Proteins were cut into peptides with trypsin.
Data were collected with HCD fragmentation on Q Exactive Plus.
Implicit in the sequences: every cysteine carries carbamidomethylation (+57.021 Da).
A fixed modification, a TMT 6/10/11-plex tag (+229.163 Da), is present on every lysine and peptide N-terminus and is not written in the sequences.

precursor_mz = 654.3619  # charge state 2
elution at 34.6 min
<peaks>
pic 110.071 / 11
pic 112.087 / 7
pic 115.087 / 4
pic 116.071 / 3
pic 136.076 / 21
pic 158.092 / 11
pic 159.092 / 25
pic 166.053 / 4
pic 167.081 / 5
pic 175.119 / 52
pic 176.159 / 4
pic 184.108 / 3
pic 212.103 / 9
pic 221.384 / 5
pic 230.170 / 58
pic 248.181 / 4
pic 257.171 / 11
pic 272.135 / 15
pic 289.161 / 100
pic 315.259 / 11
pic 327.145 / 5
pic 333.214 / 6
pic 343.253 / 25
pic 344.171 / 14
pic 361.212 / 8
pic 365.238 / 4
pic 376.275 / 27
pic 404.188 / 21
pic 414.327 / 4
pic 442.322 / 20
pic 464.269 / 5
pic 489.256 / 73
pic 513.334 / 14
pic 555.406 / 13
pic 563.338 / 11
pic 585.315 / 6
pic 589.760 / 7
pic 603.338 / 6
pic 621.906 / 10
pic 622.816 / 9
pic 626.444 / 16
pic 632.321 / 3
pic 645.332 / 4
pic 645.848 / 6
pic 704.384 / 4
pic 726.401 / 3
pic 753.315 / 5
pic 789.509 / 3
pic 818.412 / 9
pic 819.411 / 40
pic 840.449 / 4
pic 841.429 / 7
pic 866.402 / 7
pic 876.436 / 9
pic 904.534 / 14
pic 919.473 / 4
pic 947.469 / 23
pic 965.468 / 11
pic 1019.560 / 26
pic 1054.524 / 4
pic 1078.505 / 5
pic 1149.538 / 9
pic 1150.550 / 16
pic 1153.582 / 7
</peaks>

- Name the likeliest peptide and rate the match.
    LVLAYDDNR 0.99

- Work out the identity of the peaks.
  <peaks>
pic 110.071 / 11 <none>
pic 112.087 / 7 <Imm-R-NH3>
pic 115.087 / 4 <none>
pic 116.071 / 3 <none>
pic 136.076 / 21 <Imm-Y>
pic 158.092 / 11 <y1-NH3>
pic 159.092 / 25 <none>
pic 166.053 / 4 <none>
pic 167.081 / 5 <none>
pic 175.119 / 52 <y1>
pic 176.159 / 4 <none>
pic 184.108 / 3 <none>
pic 212.103 / 9 <none>
pic 221.384 / 5 <none>
pic 230.170 / 58 <intact tag>
pic 248.181 / 4 <none>
pic 257.171 / 11 <none>
pic 272.135 / 15 <y2-NH3>
pic 289.161 / 100 <y2>
pic 315.259 / 11 <a1>
pic 327.145 / 5 <none>
pic 333.214 / 6 <none>
pic 343.253 / 25 <b1>
pic 344.171 / 14 <none>
pic 361.212 / 8 <none>
pic 365.238 / 4 <none>
pic 376.275 / 27 <none>
pic 404.188 / 21 <y3>
pic 414.327 / 4 <a2>
pic 442.322 / 20 <b2>
pic 464.269 / 5 <none>
pic 489.256 / 73 <none>
pic 513.334 / 14 <none>
pic 555.406 / 13 <b3>
pic 563.338 / 11 <none>
pic 585.315 / 6 <none>
pic 589.760 / 7 <none>
pic 603.338 / 6 <none>
pic 621.906 / 10 <none>
pic 622.816 / 9 <none>
pic 626.444 / 16 <b4>
pic 632.321 / 3 <none>
pic 645.332 / 4 <none>
pic 645.848 / 6 <p-NH3++>
pic 704.384 / 4 <none>
pic 726.401 / 3 <none>
pic 753.315 / 5 <y6>
pic 789.509 / 3 <b5>
pic 818.412 / 9 <none>
pic 819.411 / 40 <none>
pic 840.449 / 4 <none>
pic 841.429 / 7 <none>
pic 866.402 / 7 <y7>
pic 876.436 / 9 <none>
pic 904.534 / 14 <b6>
pic 919.473 / 4 <none>
pic 947.469 / 23 <none>
pic 965.468 / 11 <y8>
pic 1019.560 / 26 <b7>
pic 1054.524 / 4 <none>
pic 1078.505 / 5 <none>
pic 1149.538 / 9 <none>
pic 1150.550 / 16 <none>
pic 1153.582 / 7 <none>
</peaks>

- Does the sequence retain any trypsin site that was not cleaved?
  The peptide contains none.

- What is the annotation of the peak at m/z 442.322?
  That peak, m/z 442.322, is b2: the first 2 residues (LV), charge 1+.